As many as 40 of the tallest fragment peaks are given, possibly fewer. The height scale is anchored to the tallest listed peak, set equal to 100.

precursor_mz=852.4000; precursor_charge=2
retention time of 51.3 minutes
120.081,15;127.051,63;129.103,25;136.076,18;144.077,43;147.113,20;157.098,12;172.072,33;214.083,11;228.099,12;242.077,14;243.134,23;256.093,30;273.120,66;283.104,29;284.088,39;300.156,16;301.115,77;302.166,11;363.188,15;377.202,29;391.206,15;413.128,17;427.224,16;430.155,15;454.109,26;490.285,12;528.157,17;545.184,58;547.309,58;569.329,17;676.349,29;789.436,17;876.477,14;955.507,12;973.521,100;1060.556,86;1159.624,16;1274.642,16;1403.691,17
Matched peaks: y1-H2O 129.103; y1 147.113; int LE 243.134; a2 273.120; b2-H2O 283.104; b2-NH3 284.088; int LEG 300.156; b2 301.115; y3 377.202; b3-NH3 413.128; b3 430.155; y4 490.285; b4-NH3 528.157; b4 545.184; y5 547.309; y6 676.349; y7 789.436; y8 876.477; y9-H2O 955.507; y9 973.521; y10 1060.556; y11 1159.624; y12 1274.642; y13 1403.691
Potential peptides:
#1 NE(cam)EDVSPSLEGLTEK - about even
#2 (cam)-NEEDVSPSLEGLTEK - less likely
Positional isomers that this scan does not fully resolve.
Observed mass: 1702.785 Da

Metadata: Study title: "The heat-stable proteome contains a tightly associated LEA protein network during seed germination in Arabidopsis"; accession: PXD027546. Species of origin: Arabidopsis thaliana. Conditions of this sample: strain: Col-0; genotype: wild type; extract: heat-stable protein fraction. Digestion was done with trypsin. For these measurements the instrument was Q Exactive HF and fragmentation was done by HCD.